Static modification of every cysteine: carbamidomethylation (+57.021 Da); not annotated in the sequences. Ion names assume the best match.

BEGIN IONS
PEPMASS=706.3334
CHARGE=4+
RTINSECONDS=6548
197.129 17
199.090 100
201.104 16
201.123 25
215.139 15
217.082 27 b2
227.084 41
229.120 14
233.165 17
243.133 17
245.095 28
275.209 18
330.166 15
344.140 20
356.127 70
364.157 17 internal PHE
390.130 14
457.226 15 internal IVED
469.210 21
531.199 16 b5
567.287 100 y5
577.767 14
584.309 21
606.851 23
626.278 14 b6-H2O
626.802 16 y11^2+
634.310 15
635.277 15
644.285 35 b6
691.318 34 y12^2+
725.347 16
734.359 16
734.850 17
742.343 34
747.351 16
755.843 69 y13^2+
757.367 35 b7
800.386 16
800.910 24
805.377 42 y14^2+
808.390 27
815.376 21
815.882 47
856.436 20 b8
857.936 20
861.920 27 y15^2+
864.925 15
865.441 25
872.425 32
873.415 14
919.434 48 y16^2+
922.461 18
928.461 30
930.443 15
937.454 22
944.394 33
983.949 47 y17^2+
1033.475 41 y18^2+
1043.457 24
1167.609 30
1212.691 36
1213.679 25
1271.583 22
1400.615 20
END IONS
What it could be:
- TDEQGLIVEDLVEEVGREEDPHEGK: confident, 99%
Modifications: none; Formula: C118H188N32O48; Monoisotopic mass: 2821.3254 Da; Mass error: -7.4 ppm; Bonds covered: 12 of 24; Order taken from the database: T1-D2, E3-G5, V15-D20, P21-K25

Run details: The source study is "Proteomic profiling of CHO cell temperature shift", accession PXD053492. Sample from Cricetulus griseus. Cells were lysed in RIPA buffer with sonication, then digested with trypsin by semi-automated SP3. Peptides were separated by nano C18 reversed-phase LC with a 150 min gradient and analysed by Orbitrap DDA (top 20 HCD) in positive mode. Recorded for this sample: strain: CHO-K1 (monoclonal antibody producing); material: cells; medium: SFM-II; treatment: 37 °C (no shift). Cleavage enzyme: trypsin. Mass spectrometer: Orbitrap Eclipse. Fragmentation method: HCD.